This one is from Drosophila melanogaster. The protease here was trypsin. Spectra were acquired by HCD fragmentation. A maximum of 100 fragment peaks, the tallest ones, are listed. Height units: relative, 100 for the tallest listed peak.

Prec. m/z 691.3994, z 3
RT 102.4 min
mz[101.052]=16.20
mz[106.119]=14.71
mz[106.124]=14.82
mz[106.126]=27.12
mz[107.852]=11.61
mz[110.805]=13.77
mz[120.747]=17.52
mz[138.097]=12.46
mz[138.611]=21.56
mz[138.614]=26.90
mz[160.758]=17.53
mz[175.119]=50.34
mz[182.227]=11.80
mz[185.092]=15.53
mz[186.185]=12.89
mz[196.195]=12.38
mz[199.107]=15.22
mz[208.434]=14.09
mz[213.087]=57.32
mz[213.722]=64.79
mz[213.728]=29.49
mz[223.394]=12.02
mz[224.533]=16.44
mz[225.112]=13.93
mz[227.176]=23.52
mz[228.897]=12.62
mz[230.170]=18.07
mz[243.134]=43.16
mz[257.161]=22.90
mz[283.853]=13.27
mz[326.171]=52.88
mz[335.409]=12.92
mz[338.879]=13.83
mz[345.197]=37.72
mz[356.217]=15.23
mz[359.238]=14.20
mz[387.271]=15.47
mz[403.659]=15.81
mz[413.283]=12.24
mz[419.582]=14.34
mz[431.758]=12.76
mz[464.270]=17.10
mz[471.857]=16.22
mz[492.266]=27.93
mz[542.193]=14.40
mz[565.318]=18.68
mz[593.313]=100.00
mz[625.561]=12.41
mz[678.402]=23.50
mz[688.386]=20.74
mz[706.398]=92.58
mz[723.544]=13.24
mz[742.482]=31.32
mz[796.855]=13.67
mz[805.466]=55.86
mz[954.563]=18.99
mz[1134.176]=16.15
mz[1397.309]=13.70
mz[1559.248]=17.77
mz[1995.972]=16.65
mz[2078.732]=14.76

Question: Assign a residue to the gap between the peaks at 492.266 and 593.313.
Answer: The step is 101.047; threonine (T) has residue mass 101.048 and matches it.

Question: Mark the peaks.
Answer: 175.12 -> y1 +R; 387.27 -> y3 +IV; 742.48 -> y6 +LLE; 954.56 -> y8 +PD; 345.20 -> b1 +[+229.1629]-D; 492.27 -> b2 +F; 593.31 -> b3 +T; 706.40 -> b4 +L; 805.47 -> b5 +V; 257.16 -> y2-NH3; 688.39 -> b4-H2O; 464.27 -> a2; 565.32 -> a3; 678.40 -> a4; 326.17 -> internal PDL; 356.22 -> internal LLE; 230.17 -> tag ion

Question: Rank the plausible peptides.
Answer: [+229.1629]-DFTLVLEAPDLLEIVR
Probability: 99%

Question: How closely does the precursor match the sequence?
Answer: The calculated value is m/z 691.3995, and the resulting error is -0.2 ppm.

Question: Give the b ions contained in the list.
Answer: b1, b2, b3, b4 and b5.

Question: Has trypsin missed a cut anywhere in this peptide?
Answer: None.

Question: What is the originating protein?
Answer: Precocious dissociation of sisters 5, isoform A (pds5, A1Z8S6), residues 372 to 387.